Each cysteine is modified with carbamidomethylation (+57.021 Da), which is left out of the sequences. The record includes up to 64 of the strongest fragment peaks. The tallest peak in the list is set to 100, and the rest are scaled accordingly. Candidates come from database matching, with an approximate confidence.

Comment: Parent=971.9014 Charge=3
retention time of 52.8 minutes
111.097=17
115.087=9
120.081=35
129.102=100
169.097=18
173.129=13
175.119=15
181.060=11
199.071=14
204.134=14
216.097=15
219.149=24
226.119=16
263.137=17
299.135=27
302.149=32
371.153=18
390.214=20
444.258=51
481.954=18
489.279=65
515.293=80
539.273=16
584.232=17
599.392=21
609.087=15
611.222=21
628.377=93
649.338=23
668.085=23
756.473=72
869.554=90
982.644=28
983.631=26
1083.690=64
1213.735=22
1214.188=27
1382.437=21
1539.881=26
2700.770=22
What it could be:
* VFKNPKFSILTVNNDITLLKLATPAR | 90%
PTMs: none | Error: -1.0 ppm | Backbone bonds with an ion: 10 of 25 | Precursor neutral mass: 2912.682 Da | Residues the ladder does not order: V1-N4, P5-V12, N13-I16, T23-A25
Explained peaks: 120.08 = imm(F), 169.10 = internal PA, 175.12 = y1, 219.15 = a2, 390.21 = internal FKN, 444.26 = y4, 489.28 = b4, 515.29 = y5, 628.38 = y6, 756.47 = y7, 869.55 = y8, 982.64 = y9, 1083.69 = y10, 1539.88 = y14

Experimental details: Organism(s): Homo sapiens. The proteins were cleaved with trypsin. Fragmentation: HCD.